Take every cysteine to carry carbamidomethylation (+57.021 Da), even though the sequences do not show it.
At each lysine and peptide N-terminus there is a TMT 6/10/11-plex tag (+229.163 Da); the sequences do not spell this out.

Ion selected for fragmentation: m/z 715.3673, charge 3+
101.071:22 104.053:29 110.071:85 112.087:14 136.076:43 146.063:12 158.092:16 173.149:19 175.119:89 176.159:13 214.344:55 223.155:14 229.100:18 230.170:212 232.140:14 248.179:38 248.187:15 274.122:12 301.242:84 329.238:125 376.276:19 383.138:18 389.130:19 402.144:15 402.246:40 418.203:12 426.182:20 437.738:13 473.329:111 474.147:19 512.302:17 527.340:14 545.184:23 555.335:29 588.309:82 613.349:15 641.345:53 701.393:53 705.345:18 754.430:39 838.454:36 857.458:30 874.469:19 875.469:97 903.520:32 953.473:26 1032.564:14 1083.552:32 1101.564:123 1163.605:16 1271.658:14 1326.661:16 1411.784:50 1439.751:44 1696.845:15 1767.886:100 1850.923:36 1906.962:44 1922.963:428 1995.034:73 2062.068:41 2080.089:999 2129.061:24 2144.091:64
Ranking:
* M(ox)AQELYMEQKNER (0.90)
Modifications: oxidation on M1 | Molecular formula: C85[13C]8H152N22[15N]2O29S2 | From protein: Eukaryotic translation initiation factor 3 subunit B (EIF3B, P55884) | Position in protein: 763-775 | Taxon: Homo sapiens | Measured neutral mass: 2143.080 Da | Residues the ladder does not order: Q3-E4, Q9-K10, N11-E12
Fragment ions: 101.07 immonium Q | 104.05 immonium M | 112.09 immonium R-17 | 136.08 immonium Y | 158.09 y1-17 | 175.12 y1 | 230.17 tag ion | 418.20 y3 | 512.30 b3-64 | 641.35 b4-64 | 705.35 b4 | 754.43 b5-64 | 903.52 y5 | 1032.56 y6 | 1163.61 y7 | 1326.66 y8 | 1439.75 y9 | 1696.85 y11 | 1767.89 y12 | 2144.09 parent

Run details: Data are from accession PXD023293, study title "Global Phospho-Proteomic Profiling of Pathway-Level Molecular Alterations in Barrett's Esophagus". This one is from Homo sapiens. Sample conditions: material: esophageal biopsy; multiplexed: Barrett's esophagus, paired adjacent normal and non-Barrett's control biopsies. Digestion: trypsin. Note that the instrument was Q Exactive HF-X. Processing: isotope clusters collapsed and converted to charge 1; other peaks left as measured.